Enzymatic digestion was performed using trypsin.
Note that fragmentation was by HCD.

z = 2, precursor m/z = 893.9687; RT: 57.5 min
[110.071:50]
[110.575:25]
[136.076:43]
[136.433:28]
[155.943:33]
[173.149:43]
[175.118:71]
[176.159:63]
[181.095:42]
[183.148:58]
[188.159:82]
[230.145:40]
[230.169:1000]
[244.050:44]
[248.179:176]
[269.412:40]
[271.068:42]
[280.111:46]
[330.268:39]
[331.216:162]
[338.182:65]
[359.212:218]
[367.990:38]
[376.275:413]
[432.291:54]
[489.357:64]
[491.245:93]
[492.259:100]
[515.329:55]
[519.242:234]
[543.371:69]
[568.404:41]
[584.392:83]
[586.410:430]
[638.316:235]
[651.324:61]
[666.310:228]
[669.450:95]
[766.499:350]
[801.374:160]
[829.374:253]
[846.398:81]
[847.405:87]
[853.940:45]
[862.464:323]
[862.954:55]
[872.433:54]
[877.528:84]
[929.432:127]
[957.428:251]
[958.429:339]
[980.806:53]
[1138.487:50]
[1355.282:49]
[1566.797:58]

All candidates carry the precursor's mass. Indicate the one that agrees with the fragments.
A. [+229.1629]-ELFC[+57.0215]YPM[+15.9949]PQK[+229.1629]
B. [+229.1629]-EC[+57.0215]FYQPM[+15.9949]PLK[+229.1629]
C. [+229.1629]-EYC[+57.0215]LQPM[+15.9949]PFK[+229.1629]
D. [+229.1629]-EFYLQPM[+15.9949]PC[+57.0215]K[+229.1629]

Option B, [+229.1629]-EC[+57.0215]FYQPM[+15.9949]PLK[+229.1629].

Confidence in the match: 99%
Labelled peaks: 136.076 [imm(Y)], 230.169 [cleaved tag], 331.216 [a1], 359.212 [b1], 376.275 [y1], 489.357 [y2], 491.245 [a2], 519.242 [b2], 568.404 [y3-H2O], 586.410 [y3], 638.316 [a3], 666.310 [b3], 669.450 [y4-CH4SO], 766.499 [y5-CH4SO], 801.374 [a4], 829.374 [b4], 929.432 [a5], 957.428 [b5]